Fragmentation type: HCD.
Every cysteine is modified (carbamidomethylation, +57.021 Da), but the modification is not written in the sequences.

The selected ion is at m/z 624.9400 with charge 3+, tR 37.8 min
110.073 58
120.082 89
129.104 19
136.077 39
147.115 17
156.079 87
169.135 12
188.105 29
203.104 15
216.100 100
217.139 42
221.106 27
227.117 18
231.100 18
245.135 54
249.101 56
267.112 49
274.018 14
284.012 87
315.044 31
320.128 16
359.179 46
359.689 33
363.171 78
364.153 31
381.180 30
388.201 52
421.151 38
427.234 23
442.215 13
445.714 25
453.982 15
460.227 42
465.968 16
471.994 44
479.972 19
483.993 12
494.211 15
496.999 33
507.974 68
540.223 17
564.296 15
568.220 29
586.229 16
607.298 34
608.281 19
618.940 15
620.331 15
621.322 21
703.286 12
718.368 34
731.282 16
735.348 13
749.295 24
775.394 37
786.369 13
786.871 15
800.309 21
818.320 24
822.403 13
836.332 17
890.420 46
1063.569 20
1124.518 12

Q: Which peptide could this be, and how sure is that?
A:
1) EHGDFYSFDGPGHSLAH: confident

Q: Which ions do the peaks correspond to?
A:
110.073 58 Imm-H
120.082 89 Imm-F
129.104 19 ?
136.077 39 Imm-Y
147.115 17 ?
156.079 87 y1
169.135 12 ?
188.105 29 ?
203.104 15 ?
216.100 100 ?
217.139 42 ?
221.106 27 ?
227.117 18 y2
231.100 18 ?
245.135 54 ?
249.101 56 b2-H2O
267.112 49 b2
274.018 14 ?
284.012 87 ?
315.044 31 ?
320.128 16 internal-GDF
359.179 46 ?
359.689 33 y7++
363.171 78 ?
364.153 31 ?
381.180 30 ?
388.201 52 y8++
421.151 38 b4-H2O
427.234 23 y4
442.215 13 ?
445.714 25 y9++
453.982 15 ?
460.227 42 ?
465.968 16 ?
471.994 44 ?
479.972 19 ?
483.993 12 ?
494.211 15 ?
496.999 33 ?
507.974 68 ?
540.223 17 ?
564.296 15 y5
568.220 29 b5-H2O
586.229 16 b5
607.298 34 ?
608.281 19 ?
618.940 15 precursor-H2O+++
620.331 15 ?
621.322 21 y6
703.286 12 ?
718.368 34 y7
731.282 16 b6-H2O
735.348 13 ?
749.295 24 b6
775.394 37 y8
786.369 13 ?
786.871 15 ?
800.309 21 ?
818.320 24 b7-H2O
822.403 13 ?
836.332 17 b7
890.420 46 y9
1063.569 20 ?
1124.518 12 y11

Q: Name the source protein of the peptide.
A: Stromelysin-2 (MMP10, P09238), residues 166 to 182.

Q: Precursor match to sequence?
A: +6.3 ppm, based on a calculated m/z of 624.9361.

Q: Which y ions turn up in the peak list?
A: y1, y2, y4, y5, y6, y7, y8, y9 and y11.